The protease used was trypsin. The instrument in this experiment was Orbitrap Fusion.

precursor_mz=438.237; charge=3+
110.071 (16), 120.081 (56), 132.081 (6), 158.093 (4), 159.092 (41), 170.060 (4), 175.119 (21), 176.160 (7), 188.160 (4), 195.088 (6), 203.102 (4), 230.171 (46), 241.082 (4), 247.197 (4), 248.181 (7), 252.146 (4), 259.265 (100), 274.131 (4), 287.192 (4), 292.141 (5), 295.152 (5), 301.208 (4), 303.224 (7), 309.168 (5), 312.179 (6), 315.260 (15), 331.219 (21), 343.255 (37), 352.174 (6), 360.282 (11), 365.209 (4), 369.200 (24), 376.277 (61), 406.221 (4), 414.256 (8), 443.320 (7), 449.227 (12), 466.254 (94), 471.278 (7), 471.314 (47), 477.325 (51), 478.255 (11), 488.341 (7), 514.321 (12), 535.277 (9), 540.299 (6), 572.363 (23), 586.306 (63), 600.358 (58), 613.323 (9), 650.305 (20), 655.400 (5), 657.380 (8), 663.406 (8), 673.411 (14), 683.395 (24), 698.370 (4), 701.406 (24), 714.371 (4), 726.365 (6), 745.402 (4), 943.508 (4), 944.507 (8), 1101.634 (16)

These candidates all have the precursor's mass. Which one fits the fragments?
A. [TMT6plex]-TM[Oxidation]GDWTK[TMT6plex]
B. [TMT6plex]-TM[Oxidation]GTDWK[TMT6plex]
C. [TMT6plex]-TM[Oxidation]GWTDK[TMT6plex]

Answer: A ([TMT6plex]-TM[Oxidation]GDWTK[TMT6plex]). Matched ions (b and y): 7 for A, 4 for B and 4 for C.

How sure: secure, 99%
Matched peaks:
| m/z | ion |
|---|---|
| 376.277 | y1 +K[TMT6plex] |
| 477.325 | y2 +T |
| 663.406 | y3 +W |
| 331.219 | b1 +[TMT6plex]-T |
| 478.255 | b2 +M[Oxidation] |
| 535.277 | b3 +G |
| 650.305 | b4 +D |
| 414.256 | b2-CH4SO |
| 471.278 | b3-CH4SO |
| 586.306 | b4-CH4SO |
| 303.224 | a1 |
| 159.092 | imm W |
| 230.171 | intact tag |
Probable co-eluting peptide: [TMT6plex]-IQETFPGHR (3+), giving y1 175.119, y2 312.179, y3 369.200, y4 466.254, b2 471.314, b3 600.358, y5 613.323, b4 701.406, y6 714.371